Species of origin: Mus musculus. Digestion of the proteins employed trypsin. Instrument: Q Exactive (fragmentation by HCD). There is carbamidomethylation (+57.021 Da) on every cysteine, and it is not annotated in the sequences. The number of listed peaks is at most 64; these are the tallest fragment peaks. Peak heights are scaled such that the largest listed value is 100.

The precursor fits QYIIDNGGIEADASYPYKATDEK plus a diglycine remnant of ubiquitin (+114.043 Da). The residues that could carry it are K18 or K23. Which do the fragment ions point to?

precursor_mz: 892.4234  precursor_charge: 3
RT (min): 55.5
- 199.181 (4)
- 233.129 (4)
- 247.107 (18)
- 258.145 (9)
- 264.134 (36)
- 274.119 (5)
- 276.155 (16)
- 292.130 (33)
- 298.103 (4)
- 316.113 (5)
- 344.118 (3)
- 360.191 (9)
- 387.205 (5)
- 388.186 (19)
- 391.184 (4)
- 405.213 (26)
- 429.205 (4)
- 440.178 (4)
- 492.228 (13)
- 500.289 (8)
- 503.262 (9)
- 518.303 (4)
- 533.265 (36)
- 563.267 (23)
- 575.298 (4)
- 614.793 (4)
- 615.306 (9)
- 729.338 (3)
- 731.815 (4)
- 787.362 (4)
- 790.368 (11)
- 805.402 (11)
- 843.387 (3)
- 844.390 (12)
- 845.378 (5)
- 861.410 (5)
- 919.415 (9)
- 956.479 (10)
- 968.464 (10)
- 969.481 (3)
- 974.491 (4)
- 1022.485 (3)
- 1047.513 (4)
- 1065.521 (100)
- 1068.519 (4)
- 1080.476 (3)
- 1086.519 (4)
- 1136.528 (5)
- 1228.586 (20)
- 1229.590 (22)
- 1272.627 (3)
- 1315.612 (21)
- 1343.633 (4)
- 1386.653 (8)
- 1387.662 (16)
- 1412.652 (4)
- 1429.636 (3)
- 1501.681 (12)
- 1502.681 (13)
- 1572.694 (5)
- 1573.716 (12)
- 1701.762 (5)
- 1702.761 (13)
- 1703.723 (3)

K18 accounts for y2 at 276.155, y4 at 492.228 and y5 at 563.267, which K23 cannot do. The site is K18, that is, QYIIDNGGIEADASYPYK[+114.0429]ATDEK.

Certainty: 99%
Labelled peaks:
m/z 258.145: y2-H2O
m/z 264.134: a2
m/z 274.119: b2-H2O
m/z 276.155: y2
m/z 292.130: b2
m/z 298.103: int EAD-H2O
m/z 316.113: int EAD
m/z 344.118: int DNGG
m/z 387.205: b3-H2O
m/z 388.186: b3-NH3
m/z 391.184: y3
m/z 405.213: b3
m/z 492.228: y4
m/z 500.289: b4-H2O
m/z 503.262: int PYK[+114.0429]
m/z 518.303: b4
m/z 533.265: y8++
m/z 563.267: y5
m/z 614.793: y9++
m/z 615.306: b5-H2O
m/z 787.362: b7-NH3
m/z 790.368: int PYK[+114.0429]ATD
m/z 805.402: y6
m/z 844.390: b8-NH3
m/z 861.410: b8
m/z 956.479: b9-H2O
m/z 968.464: y7
m/z 974.491: b9
m/z 1047.513: y8-H2O
m/z 1065.521: y8
m/z 1086.519: b10-NH3
m/z 1228.586: y9
m/z 1229.590: y9 iso1
m/z 1315.612: y10
m/z 1386.653: y11
m/z 1501.681: y12
m/z 1502.681: y12 iso1
m/z 1701.762: y14